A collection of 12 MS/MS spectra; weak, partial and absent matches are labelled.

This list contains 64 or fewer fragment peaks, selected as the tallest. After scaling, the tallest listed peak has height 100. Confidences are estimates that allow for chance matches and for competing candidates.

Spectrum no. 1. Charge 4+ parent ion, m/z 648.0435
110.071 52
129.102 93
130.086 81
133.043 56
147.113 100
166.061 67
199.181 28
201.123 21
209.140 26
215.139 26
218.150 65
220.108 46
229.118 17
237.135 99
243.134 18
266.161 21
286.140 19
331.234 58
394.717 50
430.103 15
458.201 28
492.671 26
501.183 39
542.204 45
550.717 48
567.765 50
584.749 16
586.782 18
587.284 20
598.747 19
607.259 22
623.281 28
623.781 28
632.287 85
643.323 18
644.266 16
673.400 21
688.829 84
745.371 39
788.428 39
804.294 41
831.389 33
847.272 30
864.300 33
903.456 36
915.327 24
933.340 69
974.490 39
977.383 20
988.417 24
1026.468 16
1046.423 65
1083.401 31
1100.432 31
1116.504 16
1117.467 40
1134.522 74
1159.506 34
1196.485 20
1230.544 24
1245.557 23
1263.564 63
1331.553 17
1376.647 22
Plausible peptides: no confident match

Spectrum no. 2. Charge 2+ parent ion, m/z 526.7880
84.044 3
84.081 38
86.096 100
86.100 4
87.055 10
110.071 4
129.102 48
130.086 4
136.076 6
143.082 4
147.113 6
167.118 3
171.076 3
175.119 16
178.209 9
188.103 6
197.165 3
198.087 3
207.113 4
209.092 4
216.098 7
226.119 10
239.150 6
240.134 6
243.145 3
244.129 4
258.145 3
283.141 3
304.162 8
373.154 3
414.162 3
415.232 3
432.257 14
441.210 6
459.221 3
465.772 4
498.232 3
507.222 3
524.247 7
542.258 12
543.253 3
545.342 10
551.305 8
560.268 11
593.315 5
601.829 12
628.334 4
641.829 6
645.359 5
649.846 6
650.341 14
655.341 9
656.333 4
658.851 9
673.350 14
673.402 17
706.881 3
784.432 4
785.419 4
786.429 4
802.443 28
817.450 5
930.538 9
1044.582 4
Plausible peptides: none found

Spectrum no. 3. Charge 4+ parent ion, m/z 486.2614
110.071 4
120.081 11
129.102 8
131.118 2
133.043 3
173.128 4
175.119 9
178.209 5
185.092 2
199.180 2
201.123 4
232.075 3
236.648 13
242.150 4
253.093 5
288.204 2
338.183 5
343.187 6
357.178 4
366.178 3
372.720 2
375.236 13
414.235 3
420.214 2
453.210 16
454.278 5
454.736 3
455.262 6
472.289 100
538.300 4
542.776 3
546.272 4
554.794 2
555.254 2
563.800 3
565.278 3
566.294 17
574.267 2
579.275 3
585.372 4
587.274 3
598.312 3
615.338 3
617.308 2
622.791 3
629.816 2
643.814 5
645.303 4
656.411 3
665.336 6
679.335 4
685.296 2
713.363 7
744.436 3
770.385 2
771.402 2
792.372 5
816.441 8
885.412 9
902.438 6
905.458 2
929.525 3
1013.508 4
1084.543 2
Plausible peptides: unknown

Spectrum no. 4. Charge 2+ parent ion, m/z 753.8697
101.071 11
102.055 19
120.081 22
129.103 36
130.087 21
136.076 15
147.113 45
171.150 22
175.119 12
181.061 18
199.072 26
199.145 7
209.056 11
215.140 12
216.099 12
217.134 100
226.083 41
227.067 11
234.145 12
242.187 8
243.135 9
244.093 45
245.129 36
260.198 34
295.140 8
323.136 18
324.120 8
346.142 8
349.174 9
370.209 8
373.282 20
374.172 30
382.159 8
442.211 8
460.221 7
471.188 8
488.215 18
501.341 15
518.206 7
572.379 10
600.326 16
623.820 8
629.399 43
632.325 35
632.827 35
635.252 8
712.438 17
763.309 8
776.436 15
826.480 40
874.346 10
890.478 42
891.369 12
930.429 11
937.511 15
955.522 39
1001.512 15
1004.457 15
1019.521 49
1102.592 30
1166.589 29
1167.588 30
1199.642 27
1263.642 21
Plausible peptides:
#1 ENPFENM(+15.99)GAQLLK - 0.99
Fragment matches: internal PF-CO 217.134, y9+ 1019.521, b2+ 244.093, y1+ 147.113, y6+ 629.399, y8+ 890.478, b2-H2O+ 226.083, y8-CH4SO+ 826.480, y9-CH4SO+ 955.522, y1-H2O+ 129.103, internal PF 245.129, y11++ iso1 632.827, y11++ 632.325, y2+ 260.198, internal PFE 374.172, y10-CH4SO+ 1102.592, y10+ iso1 1167.588, y10+ 1166.589, y11-CH4SO+ 1199.642, imm. F 120.081, y1-NH3+ 130.087, y11+ 1263.642, y3+ 373.282, a1+ 102.055, b3-H2O+ 323.136, b4+ 488.215, y7-CH4SO+ 712.438, y11-CH4SO++ 600.326, y4+ 501.341, y9-H2O+ 1001.512, y7+ 776.436, a2+ 216.099, b2-NH3+ 227.067, imm. Q 101.071, y5+ 572.379, b3-NH3+ 324.120, internal GAQL 370.209, y2-H2O+ 242.187, b4-NH3+ 471.188, internal PFENM(+15.99) 635.252, a4+ 460.221

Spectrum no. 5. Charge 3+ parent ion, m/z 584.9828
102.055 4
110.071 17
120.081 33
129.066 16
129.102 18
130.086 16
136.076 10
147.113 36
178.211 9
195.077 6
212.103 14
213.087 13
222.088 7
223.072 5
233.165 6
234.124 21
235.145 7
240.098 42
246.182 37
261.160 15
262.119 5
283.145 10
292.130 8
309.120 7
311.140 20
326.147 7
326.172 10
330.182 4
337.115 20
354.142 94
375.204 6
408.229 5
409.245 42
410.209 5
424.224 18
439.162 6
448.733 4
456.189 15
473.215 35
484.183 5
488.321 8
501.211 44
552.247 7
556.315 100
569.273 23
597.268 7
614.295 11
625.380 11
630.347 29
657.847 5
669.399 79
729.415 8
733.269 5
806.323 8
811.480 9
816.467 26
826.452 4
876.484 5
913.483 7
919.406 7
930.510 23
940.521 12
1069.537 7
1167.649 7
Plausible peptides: no confident match

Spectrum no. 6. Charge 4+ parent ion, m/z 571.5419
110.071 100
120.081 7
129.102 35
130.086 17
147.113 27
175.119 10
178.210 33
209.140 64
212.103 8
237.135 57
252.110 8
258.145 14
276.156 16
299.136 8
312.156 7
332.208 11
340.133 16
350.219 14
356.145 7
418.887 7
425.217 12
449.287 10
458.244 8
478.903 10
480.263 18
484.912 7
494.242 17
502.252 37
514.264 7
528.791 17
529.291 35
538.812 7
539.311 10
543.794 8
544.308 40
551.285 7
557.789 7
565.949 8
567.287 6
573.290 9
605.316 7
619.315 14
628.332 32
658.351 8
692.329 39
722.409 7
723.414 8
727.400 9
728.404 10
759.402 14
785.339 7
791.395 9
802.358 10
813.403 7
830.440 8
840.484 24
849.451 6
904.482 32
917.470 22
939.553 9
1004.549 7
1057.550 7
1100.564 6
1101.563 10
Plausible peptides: no reliable match

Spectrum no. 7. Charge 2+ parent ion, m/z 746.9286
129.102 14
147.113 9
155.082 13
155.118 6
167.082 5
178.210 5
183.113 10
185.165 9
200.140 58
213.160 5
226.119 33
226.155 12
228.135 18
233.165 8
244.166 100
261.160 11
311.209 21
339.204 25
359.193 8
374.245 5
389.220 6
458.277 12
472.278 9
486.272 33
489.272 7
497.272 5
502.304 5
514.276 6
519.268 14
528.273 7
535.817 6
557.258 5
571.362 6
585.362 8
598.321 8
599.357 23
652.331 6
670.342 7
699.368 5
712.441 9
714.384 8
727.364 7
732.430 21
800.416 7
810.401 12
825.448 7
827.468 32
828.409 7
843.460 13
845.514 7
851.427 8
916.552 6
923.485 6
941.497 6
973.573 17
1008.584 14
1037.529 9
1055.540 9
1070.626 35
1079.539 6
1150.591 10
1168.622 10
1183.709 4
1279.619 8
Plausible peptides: no reliable match

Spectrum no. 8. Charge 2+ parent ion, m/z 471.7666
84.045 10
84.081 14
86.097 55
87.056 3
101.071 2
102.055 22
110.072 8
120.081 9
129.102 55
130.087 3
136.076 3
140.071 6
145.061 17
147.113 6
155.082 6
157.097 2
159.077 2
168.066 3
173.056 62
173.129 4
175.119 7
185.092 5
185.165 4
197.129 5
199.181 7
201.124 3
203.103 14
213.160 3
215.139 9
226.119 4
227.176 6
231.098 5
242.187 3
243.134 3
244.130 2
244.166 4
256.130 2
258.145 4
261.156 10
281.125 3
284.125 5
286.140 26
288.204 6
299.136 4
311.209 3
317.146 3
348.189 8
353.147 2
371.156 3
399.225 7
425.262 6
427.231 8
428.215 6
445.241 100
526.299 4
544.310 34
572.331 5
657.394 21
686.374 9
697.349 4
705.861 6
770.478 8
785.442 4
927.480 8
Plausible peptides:
#1 (+42.01)-EIIVPSNK at M+1 - 0.90
Fragment matches: y4+ 445.241, imm. L/I 86.097, y1-H2O+ 129.102, y5+ 544.310, imm. E 102.055, y6+ 657.394, imm. K-NH3 84.081, imm. E-H2O 84.045, y2+ 261.156, y7+ 770.478, y4-H2O+ 427.231, y3+ 348.189, y1+ 147.113, y4-NH3+ 428.215, y5-H2O+ 526.299, internal PSN 299.136, y1-NH3+ 130.087, imm. N 87.056, internal PSN-H2O 281.125, y2-NH3+ 244.130

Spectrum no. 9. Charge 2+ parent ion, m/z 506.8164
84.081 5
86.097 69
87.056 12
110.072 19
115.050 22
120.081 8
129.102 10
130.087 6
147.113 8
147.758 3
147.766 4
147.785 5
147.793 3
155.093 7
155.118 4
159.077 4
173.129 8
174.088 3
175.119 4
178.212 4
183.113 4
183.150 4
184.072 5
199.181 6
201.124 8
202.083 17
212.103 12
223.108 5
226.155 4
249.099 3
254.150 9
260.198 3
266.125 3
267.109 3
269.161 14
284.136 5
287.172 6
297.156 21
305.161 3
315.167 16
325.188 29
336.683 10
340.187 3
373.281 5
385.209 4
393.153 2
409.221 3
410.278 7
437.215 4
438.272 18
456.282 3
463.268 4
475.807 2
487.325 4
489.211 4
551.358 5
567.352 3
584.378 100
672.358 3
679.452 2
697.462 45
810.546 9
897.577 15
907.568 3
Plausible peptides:
#1 (+42.01)-ASIIPNLLK at M+2 - 0.90
Fragment matches: y5+ 584.378, imm. L/I 86.097, y6+ 697.462, internal IPN 325.188, internal IIPN 438.272, y8+ 897.577, internal PN 212.103, imm. N 87.056, y1-H2O+ 129.102, y7+ 810.546, internal SI-CO 173.129, internal SI 201.124, y1+ 147.113, y1-NH3+ 130.087, imm. K-NH3 84.081, y3+ 373.281, internal SI-H2O 183.113, y4+ 487.325, y2+ 260.198, y5-NH3+ 567.352

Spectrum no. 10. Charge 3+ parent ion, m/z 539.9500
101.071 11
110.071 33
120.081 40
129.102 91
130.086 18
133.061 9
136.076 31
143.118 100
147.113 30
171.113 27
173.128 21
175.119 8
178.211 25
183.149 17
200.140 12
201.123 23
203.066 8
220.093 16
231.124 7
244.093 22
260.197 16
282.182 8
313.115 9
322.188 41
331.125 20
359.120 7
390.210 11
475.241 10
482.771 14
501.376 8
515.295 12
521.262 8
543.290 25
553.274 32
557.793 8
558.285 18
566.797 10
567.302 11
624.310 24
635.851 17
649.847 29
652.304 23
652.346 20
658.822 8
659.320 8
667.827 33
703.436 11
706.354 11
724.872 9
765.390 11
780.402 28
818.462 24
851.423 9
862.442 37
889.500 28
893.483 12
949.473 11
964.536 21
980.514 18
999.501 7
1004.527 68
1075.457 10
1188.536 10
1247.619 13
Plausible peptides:
#1 GIISN(+0.98)QDADSDKIIK - 0.95
Fragment matches: a2+ 143.118, y1-H2O+ 129.102, y9+ 1004.527, y12++ 667.827, y1+ 147.113, y8+ 889.500, b2+ 171.113, y11++ 624.310, y7+ 818.462, internal SN(+0.98)Q 331.125, y10-NH3++ 558.285, y1-NH3+ 130.086, y2+ 260.197, y11+ 1247.619, y6+ 703.436, y10++ iso1 567.302, imm. Q 101.071, y10++ 566.797, internal SN(+0.98)Q-H2O 313.115, y12-H2O++ iso1 659.320, y12-H2O++ 658.822, y10-H2O++ 557.793, y4+ 501.376, internal N(+0.98)QD 359.120

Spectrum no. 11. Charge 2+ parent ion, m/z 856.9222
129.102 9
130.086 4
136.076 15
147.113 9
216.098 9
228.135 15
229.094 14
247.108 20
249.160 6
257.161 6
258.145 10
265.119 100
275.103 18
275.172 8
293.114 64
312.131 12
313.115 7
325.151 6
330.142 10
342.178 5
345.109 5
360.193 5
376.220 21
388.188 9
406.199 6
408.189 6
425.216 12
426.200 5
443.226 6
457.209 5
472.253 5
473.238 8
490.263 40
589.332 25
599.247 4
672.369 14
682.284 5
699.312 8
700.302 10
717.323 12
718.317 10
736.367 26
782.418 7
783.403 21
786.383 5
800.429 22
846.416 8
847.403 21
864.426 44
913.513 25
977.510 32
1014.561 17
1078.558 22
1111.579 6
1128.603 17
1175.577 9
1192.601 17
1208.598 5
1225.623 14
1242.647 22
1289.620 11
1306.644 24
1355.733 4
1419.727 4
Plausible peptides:
#1 EYINNTIQM(+15.99)VNTQK at M+1 - 0.99
Fragment matches: a2+ 265.119, b2+ 293.114, y7+ 864.426, y4+ 490.263, y8+ 977.510, y6+ 736.367, y5+ 589.332, y8-CH4SO+ 913.513, y11+ 1306.644, y9+ 1078.558, y11-CH4SO+ 1242.647, y7-CH4SO+ 800.429, y3+ 376.220, internal M(+15.99)V 247.108, b2-H2O+ 275.103, y10+ 1192.601, y9-CH4SO+ 1014.561, y10-CH4SO+ 1128.603, imm. Y 136.076, internal IN 228.135, internal NN 229.094, y6-CH4SO+ 672.369, internal NNT-H2O 312.131, b6-H2O+ 717.323, y11-NH3+ 1289.620, y2-NH3+ 258.145, b6-H2O+ iso1 718.317, internal NNT 330.142, y10-NH3+ 1175.577, internal NT 216.098, b3-H2O+ 388.188, y1+ 147.113, y1-H2O+ 129.102, y2+ 275.172, y4-NH3+ 473.238, y7-H2O+ 846.416, internal INNT 443.226, y2-H2O+ 257.161, b3+ 406.199, internal INN 342.178, y4-H2O+ 472.253, y12-CH4SO+ 1355.733, y12+ 1419.727, y1-NH3+ 130.086

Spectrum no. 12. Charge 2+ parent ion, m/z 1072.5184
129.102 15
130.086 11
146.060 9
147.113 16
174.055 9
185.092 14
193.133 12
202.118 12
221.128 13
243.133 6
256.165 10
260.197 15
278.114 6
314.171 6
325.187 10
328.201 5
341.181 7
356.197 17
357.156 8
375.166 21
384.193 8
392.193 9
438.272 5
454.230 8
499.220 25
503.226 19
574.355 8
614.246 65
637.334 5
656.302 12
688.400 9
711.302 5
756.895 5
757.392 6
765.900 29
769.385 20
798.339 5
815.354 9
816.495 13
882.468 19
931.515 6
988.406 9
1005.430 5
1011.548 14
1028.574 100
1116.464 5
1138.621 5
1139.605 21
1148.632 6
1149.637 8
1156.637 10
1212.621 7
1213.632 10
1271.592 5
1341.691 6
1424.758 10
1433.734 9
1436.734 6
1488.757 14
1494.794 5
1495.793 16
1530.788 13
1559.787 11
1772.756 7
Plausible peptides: unknown

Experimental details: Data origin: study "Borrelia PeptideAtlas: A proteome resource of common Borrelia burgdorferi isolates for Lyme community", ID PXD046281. Organism: Borreliella burgdorferi. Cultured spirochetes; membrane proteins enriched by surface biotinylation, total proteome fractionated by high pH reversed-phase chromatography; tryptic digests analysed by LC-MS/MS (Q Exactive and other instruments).